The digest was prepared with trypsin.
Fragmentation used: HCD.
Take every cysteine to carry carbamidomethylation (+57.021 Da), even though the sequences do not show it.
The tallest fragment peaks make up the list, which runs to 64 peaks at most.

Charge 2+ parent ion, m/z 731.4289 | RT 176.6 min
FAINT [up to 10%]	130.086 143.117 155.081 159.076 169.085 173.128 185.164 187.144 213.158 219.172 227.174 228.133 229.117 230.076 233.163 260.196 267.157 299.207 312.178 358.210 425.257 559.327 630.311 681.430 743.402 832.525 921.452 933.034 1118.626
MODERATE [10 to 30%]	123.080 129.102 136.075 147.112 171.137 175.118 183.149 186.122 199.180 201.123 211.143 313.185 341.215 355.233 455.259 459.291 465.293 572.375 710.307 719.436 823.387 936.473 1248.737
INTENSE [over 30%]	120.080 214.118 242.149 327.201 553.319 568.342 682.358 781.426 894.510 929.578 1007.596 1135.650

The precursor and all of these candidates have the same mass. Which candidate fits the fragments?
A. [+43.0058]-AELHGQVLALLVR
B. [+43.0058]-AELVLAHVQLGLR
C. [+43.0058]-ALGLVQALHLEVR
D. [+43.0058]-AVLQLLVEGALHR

Result: D, [+43.0058]-AVLQLLVEGALHR. Matching the b and y ions to the spectrum gives 1 for A, 2 for B, 2 for C and 15 for D.

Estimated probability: 99%
Annotation: y1 (175.118); internal-VL-CO (185.164); a2 (186.122); internal-LL-CO (199.180); internal-VE-CO (201.123); internal-VL (213.158); b2 (214.118); internal-LL (227.174); internal-VE (229.117); internal-LQ (242.149); a3 (299.207); y2 (312.178); b3 (327.201); internal-VLQ (341.215); internal-LQL (355.233); y3 (425.257); b4 (455.259); y5 (553.319); y10-H2O^2 (559.327); b5 (568.342); b6 (681.430); y6 (682.358); y7 (781.426); y8 (894.510); y9 (1007.596); y10-NH3 (1118.626); y10 (1135.650); y11 (1248.737)